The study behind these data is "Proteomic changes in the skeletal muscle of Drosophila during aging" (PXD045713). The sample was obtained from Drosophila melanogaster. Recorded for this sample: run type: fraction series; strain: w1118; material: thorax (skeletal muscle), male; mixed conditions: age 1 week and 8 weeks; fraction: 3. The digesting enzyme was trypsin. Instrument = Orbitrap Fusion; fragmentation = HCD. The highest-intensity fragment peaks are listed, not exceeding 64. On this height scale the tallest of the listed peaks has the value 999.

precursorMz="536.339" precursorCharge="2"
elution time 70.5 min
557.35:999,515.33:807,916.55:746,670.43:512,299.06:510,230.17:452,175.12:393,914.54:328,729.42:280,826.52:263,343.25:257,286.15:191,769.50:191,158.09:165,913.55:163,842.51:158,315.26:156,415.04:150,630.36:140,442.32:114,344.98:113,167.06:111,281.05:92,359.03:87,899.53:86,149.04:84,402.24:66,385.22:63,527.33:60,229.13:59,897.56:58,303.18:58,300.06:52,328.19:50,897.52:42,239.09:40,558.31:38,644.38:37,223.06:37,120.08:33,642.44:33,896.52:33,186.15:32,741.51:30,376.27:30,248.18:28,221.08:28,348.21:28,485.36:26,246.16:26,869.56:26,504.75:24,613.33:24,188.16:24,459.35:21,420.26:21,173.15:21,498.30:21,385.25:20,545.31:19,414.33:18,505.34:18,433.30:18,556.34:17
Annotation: 158.09 y1-NH3; 175.12 y1; 229.13 y2-NH3; 230.17 tag ion; 246.16 y2; 286.15 y3-NH3; 303.18 y3; 315.26 a1; 328.19 VDI internal; 343.25 b1; 385.22 y4-NH3; 402.24 y4; 414.33 a2; 442.32 b2; 498.30 y5-NH3; 515.33 y5; 527.33 parent-H2O++; 557.35 b3; 613.33 y6-NH3; 630.36 y6; 642.44 a4; 670.43 b4; 729.42 y7; 741.51 a5; 769.50 b5; 826.52 b6; 869.56 a7; 897.56 b7
What it could be:
1. (tmt)-LVDIVGAR (prob. 99%)
Calculated monoisotopic mass: 1070.6651 Da; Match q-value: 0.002; Stretches of unproven order: none